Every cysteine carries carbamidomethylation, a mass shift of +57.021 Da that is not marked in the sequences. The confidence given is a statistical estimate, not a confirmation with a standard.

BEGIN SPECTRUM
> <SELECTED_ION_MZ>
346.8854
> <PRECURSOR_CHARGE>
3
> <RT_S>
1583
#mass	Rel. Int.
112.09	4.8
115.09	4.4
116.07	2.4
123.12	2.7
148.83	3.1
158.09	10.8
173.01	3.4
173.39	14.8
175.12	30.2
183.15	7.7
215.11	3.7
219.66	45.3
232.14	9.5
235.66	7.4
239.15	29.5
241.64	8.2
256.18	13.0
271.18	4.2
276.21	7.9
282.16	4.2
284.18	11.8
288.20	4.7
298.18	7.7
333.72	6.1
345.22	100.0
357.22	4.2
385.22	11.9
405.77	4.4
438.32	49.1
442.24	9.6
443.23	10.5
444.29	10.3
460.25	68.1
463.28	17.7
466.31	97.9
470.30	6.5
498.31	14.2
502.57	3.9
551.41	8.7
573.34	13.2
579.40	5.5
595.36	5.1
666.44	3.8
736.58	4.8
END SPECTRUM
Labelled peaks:
112.09,imm(R-NH3)
158.09,y1-NH3
175.12,y1
239.15,b2-NH3
256.18,b2
271.18,y2-NH3
288.20,y2
345.22,y3
438.32,a4
442.24,y4-H2O
443.23,y4-NH3
460.25,y4
466.31,b4
573.34,y5
579.40,b5
Peptide candidates:
* VRPLLDGLR	firm
Modified residues: none
Formula: C46H83N15O12
Monoisotopic mass: 1037.6346 Da
Precursor error: -0.2 ppm
Bonds covered: 6 of 8
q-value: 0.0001
Source protein: Nitrogen regulatory protein P-II (FEAC_05300, A0A0D8FXB3)

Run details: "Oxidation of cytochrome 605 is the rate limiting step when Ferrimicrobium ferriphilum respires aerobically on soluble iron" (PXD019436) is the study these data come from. Organism: Ferrimicrobium acidiphilum DSM 19497. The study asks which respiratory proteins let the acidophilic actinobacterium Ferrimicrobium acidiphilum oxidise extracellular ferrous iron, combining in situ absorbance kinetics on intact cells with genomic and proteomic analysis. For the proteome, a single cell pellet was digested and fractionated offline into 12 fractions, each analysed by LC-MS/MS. The protease here was trypsin. The instrument was Orbitrap Fusion, and the fragmentation method was HCD.